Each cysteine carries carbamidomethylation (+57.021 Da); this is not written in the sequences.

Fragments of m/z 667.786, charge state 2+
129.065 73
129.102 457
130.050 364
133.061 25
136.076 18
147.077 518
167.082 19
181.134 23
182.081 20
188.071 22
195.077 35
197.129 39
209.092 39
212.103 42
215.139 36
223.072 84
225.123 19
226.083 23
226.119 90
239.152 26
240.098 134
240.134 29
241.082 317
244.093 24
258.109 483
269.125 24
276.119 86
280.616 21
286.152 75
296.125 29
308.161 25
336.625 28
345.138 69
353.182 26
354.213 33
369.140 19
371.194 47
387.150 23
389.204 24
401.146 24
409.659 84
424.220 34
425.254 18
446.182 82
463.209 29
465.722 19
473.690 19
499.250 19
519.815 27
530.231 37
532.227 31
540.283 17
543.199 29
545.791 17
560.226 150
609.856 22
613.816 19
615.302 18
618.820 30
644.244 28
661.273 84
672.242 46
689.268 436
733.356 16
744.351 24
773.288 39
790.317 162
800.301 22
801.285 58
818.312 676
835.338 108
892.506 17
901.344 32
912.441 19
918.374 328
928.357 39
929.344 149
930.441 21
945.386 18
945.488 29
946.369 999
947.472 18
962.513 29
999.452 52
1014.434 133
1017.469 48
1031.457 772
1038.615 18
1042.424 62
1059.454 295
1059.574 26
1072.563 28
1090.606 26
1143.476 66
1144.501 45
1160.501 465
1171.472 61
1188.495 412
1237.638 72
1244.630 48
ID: RECNEEQLEQ
Confidence: confident, 99%
Alternatives: none close
Modifications: only the fixed ones
Formula: C51H83N17O23S
Monoisotopic mass: 1333.5568 Da
Intensity explained: 72%
Backbone bonds with an ion: 8 of 9
From protein: Vitellogenin-6 (vit-6, P18948)
Species: Caenorhabditis elegans
Neutral mass: 1333.557 Da
Specificity: one end was not made by the enzyme
Order not fixed by the main ion series: R1-E2
Identified fragments: 129.07 [y1-H2O] | 130.05 [y1-NH3] | 147.08 [y1] | 226.08 [internal NE-H2O] | 244.09 [internal NE] | 258.11 [y2-H2O] | 269.13 [b2-NH3] | 276.12 [y2] | 286.15 [b2] | 336.63 [b5-NH3(2+)] | 345.14 [b5(2+)] | 369.14 [internal EEQ-H2O] | 371.19 [y3-H2O] | 387.15 [internal EEQ] | 389.20 [y3] | 401.15 [b6-NH3(2+)] | 409.66 [b6(2+)] | 446.18 [b3] | 473.69 [b7(2+)] | 499.25 [y4-H2O] | 530.23 [b8(2+)] | 532.23 [a4] | 543.20 [b4-NH3] | 560.23 [b4] | 661.27 [a5] | 672.24 [b5-NH3] | 689.27 [b5] | 790.32 [a6] | 800.30 [b6-H2O] | 801.29 [b6-NH3] | 818.31 [b6] | 918.37 [a7] | 928.36 [b7-H2O] | 929.34 [b7-NH3] | 946.37 [b7] | 1031.46 [a8] | 1042.42 [b8-NH3] | 1059.45 [b8] | 1160.50 [a9] | 1171.47 [b9-NH3] | 1188.50 [b9]

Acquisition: Material from Caenorhabditis elegans was analysed. Sample conditions: strain: syp-4::ha(ie29); gfp::cosa-1(meIs8); genotype: HA-tagged SYP-4, GFP-tagged COSA-1; material: meiotic nuclei from germline; time: young adult (48 hours after L1); medium: peptone-enriched nematode growth medium with E. coli OP50; treatment: bait: anti-HA antibody (SYP-4::HA); extract: anti-HA immunoprecipitation, in-gel digestion. Enzyme used for proteolysis: chymotrypsin.